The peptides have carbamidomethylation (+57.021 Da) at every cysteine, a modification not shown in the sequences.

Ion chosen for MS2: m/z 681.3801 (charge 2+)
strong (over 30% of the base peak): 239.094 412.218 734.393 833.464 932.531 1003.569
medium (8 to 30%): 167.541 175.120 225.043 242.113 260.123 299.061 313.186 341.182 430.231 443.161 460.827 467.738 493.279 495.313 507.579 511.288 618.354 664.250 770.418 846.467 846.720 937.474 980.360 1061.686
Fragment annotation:
175.120  y1 +R
734.393  y7
833.464  y8 +V
932.531  y9 +V
1003.569  y10 +A
260.123  b3 +SAT
430.231  b5 +VA
242.113  b3-H2O
341.182  b4-H2O
412.218  b5-H2O
511.288  b6-H2O
Hits:
1. SATVAVVGNGFIAR: 0.90
Chemical formula: C60H100N18O18; Calculated mass: 1360.7463 Da; Error: -0.5 ppm; Backbone bonds with an ion: 6 of 13

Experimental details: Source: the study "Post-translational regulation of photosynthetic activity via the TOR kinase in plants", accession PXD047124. The sample comes from Nicotiana benthamiana. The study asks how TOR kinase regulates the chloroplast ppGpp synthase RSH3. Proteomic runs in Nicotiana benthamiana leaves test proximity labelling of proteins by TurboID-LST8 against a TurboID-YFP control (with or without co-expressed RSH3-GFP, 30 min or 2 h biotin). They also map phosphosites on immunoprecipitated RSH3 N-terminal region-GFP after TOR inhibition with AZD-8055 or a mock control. Sample details: material: leaf; treatment: biotin labelling; extract: streptavidin enrichment of biotinylated proteins. The protease used was trypsin. Setup: Q Exactive, HCD.